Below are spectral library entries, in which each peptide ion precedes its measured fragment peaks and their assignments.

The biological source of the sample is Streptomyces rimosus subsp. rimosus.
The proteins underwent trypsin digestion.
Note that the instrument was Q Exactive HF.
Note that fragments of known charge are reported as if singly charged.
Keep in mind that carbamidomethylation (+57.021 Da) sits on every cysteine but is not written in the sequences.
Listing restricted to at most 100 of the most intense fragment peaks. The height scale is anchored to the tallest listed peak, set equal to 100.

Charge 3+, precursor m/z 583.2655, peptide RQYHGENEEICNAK
```
[126.400,1.7]
[129.103,34.2] [y1-H2O]
[129.112,3.4] [a1]
[130.087,17.0] [y1-NH3]
[133.043,11.6] [immonium C(cam)]
[136.076,5.1] [immonium Y]
[138.067,3.5]
[138.128,1.8]
[141.065,4.8]
[147.113,22.8] [y1]
[157.108,3.4]
[158.092,4.2]
[159.077,3.7]
[169.133,9.4]
[175.120,18.9]
[183.148,2.0]
[191.088,15.8]
[195.088,3.0] [HG internal]
[198.088,5.4]
[209.104,6.5]
[213.087,5.5]
[215.139,2.6]
[216.098,7.4]
[217.136,5.1]
[218.151,14.7] [y2]
[223.155,3.2]
[226.119,6.6]
[226.154,2.1]
[228.135,5.5]
[241.083,2.4]
[242.047,2.1]
[243.108,1.9]
[244.091,5.0]
[246.157,3.2]
[246.181,1.7]
[272.126,5.9]
[272.173,5.6]
[275.081,10.1] [CN internal]
[285.137,5.6]
[285.168,6.1] [b2]
[304.177,5.5]
[315.166,5.9] [y3-NH3]
[322.189,17.7]
[332.193,10.1] [y3]
[341.220,9.6]
[342.221,13.5]
[361.721,13.3]
[366.183,7.0]
[372.183,9.9]
[372.226,16.1]
[381.171,5.9]
[389.223,6.4]
[399.177,15.5]
[420.239,14.6] [a3]
[429.206,4.7]
[441.263,4.9]
[448.232,25.2] [b3]
[455.227,5.2]
[469.255,8.1]
[475.202,7.7] [y4-NH3]
[479.260,6.9]
[484.210,4.3]
[492.226,26.7] [y4]
[497.278,4.6]
[499.215,6.2] [b8-NH3²⁺]
[524.224,7.8]
[557.296,69.5] [a4]
[563.242,7.8] [b9-H2O²⁺]
[565.329,8.0]
[566.319,31.1]
[578.260,8.3]
[585.290,67.4] [b4]
[605.309,15.2] [y5]
[619.776,3.3] [b10-H2O²⁺]
[620.290,4.1]
[625.384,3.0]
[642.312,37.2] [b5]
[700.805,2.1]
[716.343,2.0] [y6-H2O]
[722.435,26.2]
[734.352,12.3] [y6]
[771.357,37.2] [b6]
[819.393,2.4]
[823.475,5.1]
[845.387,2.2] [y7-H2O]
[863.394,6.6] [y7]
[885.396,35.8] [b7]
[886.377,2.3]
[920.443,20.1]
[977.442,8.7] [y8]
[986.449,11.5] [a8]
[1014.443,41.9] [b8]
[1051.471,5.8]
[1126.463,20.2] [b9-NH3]
[1143.488,100.0] [b9]
[1148.603,8.2]
[1163.507,8.0] [y10]
[1256.576,20.0] [b10]
[1730.769,13.2]
```
Estimated confidence: 0.99

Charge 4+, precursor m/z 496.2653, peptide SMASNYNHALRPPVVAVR
```
[143.082,100.0]
[143.118,3.4]
[147.112,2.4]
[155.082,8.6]
[158.093,3.8] [y1-NH3]
[159.076,7.5] [AS internal]
[169.134,3.3] [PV-CO internal]
[171.077,4.3]
[173.093,16.6]
[175.090,3.9]
[175.120,27.6] [y1]
[183.077,6.8]
[187.071,2.4]
[191.085,49.0] [a2]
[191.117,4.9]
[197.128,2.6] [PV internal]
[201.087,9.3]
[202.083,7.5] [SN internal]
[209.103,2.4] [HA internal]
[215.140,5.7]
[217.098,2.5]
[219.081,14.7] [b2]
[219.112,3.3]
[232.142,3.0]
[235.107,7.6]
[243.135,4.4]
[250.119,3.5] [NY-CO internal]
[255.110,3.2] [ASN-H2O internal]
[263.103,15.1]
[273.120,6.2] [ASN internal]
[278.114,2.9] [NY internal]
[284.173,8.5]
[288.204,4.8]
[330.145,5.0]
[334.141,4.0]
[348.167,12.5]
[350.219,6.9]
[359.240,11.9]
[383.234,4.7]
[387.203,6.0]
[399.167,3.7]
[408.187,4.0]
[432.257,2.9]
[444.296,3.7] [y4]
[445.172,7.6]
[458.237,12.5]
[460.289,22.1]
[513.319,3.2]
[531.327,37.0]
[540.362,4.0]
[557.302,3.4]
[568.303,3.8]
[628.347,4.2]
[629.326,2.7]
[629.331,5.2]
[630.331,8.6]
[640.422,4.7] [y6]
[644.325,9.0]
[646.354,47.9]
[655.327,3.6]
[687.292,2.4]
[737.468,8.1] [y7]
[737.473,26.7]
[737.920,3.5] [y13-NH3²⁺]
[749.392,4.5]
[751.422,2.8]
[775.405,2.7]
[784.369,5.9]
[793.423,27.2]
[853.446,2.7]
[893.572,7.7] [y8]
[965.461,2.4]
[989.635,2.4] [y9-NH3]
[1006.655,16.7] [y9]
[1010.495,3.8]
[1060.667,2.8] [y10-NH3]
[1077.693,44.7] [y10]
[1214.752,69.7] [y11]
[1276.734,2.5]
[1294.745,7.5]
[1311.774,9.1] [y12-NH3]
[1328.795,64.8] [y12]
[1338.775,4.7]
[1474.832,6.5] [y13-NH3]
[1491.859,54.6] [y13]
[1501.850,3.5]
[1554.827,2.4]
[1571.854,5.7]
[1588.875,14.9] [y14-NH3]
[1605.903,41.6] [y14]
[1616.874,12.4]
[1657.891,4.8]
[1675.912,24.6] [y15-NH3]
[1685.904,4.7]
[1692.935,53.5] [y15]
[1703.906,11.2]
[1703.920,6.6]
[1729.927,4.2]
[1746.949,18.0] [y16-NH3]
[1763.972,38.1] [y16]
```
Estimated confidence: 0.99